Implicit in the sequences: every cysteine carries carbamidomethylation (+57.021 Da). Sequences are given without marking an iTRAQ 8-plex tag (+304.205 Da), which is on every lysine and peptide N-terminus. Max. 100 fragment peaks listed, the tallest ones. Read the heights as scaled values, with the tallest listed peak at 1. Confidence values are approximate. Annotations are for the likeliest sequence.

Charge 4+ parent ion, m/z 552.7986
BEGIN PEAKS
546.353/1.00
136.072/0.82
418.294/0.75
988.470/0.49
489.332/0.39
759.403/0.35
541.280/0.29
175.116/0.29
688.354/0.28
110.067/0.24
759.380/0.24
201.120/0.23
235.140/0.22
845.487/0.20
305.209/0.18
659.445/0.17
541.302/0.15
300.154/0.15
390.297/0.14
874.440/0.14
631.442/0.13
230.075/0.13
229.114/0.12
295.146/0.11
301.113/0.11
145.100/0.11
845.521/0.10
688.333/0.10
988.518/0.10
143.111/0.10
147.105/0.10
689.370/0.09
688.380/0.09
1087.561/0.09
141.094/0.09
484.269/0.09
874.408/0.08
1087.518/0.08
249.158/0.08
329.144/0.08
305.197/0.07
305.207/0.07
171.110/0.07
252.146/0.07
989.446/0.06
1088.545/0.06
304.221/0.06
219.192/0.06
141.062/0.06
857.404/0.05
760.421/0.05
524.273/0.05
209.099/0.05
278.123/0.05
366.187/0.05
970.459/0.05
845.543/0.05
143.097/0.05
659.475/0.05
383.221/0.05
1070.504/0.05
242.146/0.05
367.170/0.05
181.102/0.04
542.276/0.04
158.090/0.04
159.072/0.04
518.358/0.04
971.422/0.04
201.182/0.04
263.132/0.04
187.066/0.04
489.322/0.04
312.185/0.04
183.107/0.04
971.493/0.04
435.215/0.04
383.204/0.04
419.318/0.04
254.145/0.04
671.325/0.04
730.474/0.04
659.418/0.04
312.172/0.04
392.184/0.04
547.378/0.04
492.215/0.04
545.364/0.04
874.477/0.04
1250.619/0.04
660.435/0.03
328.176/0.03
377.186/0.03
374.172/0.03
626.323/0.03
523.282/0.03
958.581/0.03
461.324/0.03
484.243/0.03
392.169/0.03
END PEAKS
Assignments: 175.12: y1; 312.17: y2; 383.22: y3; 484.27: y4; 541.28: y5; 181.10: y5 3+; 688.35: y6; 759.38: y7; 874.41: y8; 988.47: y9; 1087.52: y10; 418.29: b1; 489.33: b2; 546.35: b3; 659.45: b4; 730.47: b5; 845.49: b6; 958.58: b7; 158.09: y1-NH3; 295.15: y2-NH3; 366.19: y3-NH3; 523.28: y5-H2O; 671.33: y6-NH3; 857.40: y8-NH3; 970.46: y9-H2O; 971.42: y9-NH3; 1070.50: y10-NH3; 390.30: a1; 518.36: a3; 631.44: a4; 171.11: internal GL; 230.08: internal ND; 242.15: internal AGL; 300.15: internal LAD; 301.11: internal NDA; 329.14: internal VND; 367.17: internal GTAH; 136.07: imm(Y); 305.21: cleaved tag
First choice: LAGLADLYVNDAFGTAHR (99%)
Modifications: only the fixed ones; Error: +0.5 ppm; Intensity explained: 61%; Backbone bonds with an ion: 17 of 17; Observed mass: 2207.165 Da

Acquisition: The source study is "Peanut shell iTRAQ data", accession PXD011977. Sample source (organism): Arachis hypogaea. Sample details: run type: fraction series; material: shell; extract: high-pH reversed-phase peptide fraction; itraq channels: mixed treatment conditions. Cleavage enzyme: trypsin. Measured on TripleTOF 5600.